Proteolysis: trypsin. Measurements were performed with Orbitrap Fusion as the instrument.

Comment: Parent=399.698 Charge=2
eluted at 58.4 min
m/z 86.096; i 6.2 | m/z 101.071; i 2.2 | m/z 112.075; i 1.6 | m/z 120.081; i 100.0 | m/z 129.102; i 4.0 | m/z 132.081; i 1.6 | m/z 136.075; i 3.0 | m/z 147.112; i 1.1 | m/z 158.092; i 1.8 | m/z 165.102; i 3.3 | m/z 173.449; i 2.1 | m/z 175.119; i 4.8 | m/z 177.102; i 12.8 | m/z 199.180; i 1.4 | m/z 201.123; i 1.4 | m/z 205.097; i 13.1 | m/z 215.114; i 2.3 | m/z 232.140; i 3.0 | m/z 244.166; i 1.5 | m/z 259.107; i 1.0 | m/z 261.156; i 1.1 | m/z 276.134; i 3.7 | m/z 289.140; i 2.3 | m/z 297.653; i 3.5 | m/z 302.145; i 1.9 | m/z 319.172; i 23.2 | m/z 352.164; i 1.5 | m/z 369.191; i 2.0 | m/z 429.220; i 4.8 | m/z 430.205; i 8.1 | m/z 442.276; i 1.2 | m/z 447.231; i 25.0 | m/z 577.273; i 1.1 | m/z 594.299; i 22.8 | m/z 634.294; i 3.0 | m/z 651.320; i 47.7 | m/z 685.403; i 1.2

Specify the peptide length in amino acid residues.
Number of residues: 7.

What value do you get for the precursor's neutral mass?
Take the m/z, subtract 1.00728, multiply what remains by 2, and you get 797.381 Da.

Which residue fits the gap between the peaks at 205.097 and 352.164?
Gap of 147.067 observed, consistent with residue mass 147.068 for phenylalanine (F).

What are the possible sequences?
#1 FGFQSGR (confidence 99%)

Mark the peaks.
175.119 y1; 232.140 y2; 319.172 y3; 447.231 y4; 594.299 y5; 297.653 y5(2+); 651.320 y6; 205.097 b2; 352.164 b3; 158.092 y1-NH3; 215.114 y2-NH3; 302.145 y3-NH3; 429.220 y4-H2O; 430.205 y4-NH3; 577.273 y5-NH3; 289.140 y5-NH3(2+); 634.294 y6-NH3; 177.102 a2; 276.134 int. FQ; 101.071 immonium Q; 120.081 immonium F

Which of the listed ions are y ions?
y1, y2, y3, y4, y5 and y6.